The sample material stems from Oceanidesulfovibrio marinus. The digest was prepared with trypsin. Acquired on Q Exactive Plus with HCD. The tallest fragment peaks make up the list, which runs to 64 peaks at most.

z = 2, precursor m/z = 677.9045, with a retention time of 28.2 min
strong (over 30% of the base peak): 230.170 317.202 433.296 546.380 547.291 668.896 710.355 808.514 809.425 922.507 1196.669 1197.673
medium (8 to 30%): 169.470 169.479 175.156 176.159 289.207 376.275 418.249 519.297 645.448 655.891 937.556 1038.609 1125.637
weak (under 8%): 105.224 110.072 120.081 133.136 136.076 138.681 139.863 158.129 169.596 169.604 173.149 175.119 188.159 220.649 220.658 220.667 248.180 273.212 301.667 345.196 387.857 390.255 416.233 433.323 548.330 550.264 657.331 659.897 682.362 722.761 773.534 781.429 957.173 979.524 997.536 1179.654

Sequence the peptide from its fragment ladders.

Precursor m/z 677.9045, charge 2+, neutral mass 1353.794 Da.

y ladder as read from the C-terminus, with water plus a proton (19.018) as the base:
y1 376.275: +357.257 = K(+229.16)
y2 433.296: +57.021 = G
y3 546.380: +113.084 = L/I
y4 645.448: +99.068 = V
y5 808.514: +163.066 = Y
y6 937.556: +129.042 = E
y7 1038.609: +101.053 = T
Subtract the last y ion from the whole peptide (MH+): 316.19 = S with the terminal +229.16

b-ion ladder, read starting at the N-terminus, from a single proton (1.007):
b1 317.202: +316.195 = S with the terminal +229.16
b2 418.249: +101.047 = T
b3 547.291: +129.042 = E
b4 710.355: +163.064 = Y
b5 809.425: +99.070 = V
b6 922.507: +113.082 = L/I
b7 979.524: +57.017 = G
Spacing between the final b ion and MH+ minus water: 357.27 = K(+229.16)

The peptide in the match is [+229.1629]-STEYVIGK[+229.1629], at 1353.791 Da by calculation. Telling L from I takes more than these masses.

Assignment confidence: very high
Assigned peaks: {"imm. Y": 136.08, "intact tag": 230.17, "a1": 289.21, "b1": 317.20, "y1": 376.28, "a2": 390.26, "b2": 418.25, "y2": 433.30, "a3": 519.30, "y3": 546.38, "b3": 547.29, "y4": 645.45, "p-H2O++": 668.90, "a4": 682.36, "b4": 710.36, "a5": 781.43, "y5": 808.51, "b5": 809.43, "b6": 922.51, "y6": 937.56, "b7": 979.52, "y7": 1038.61}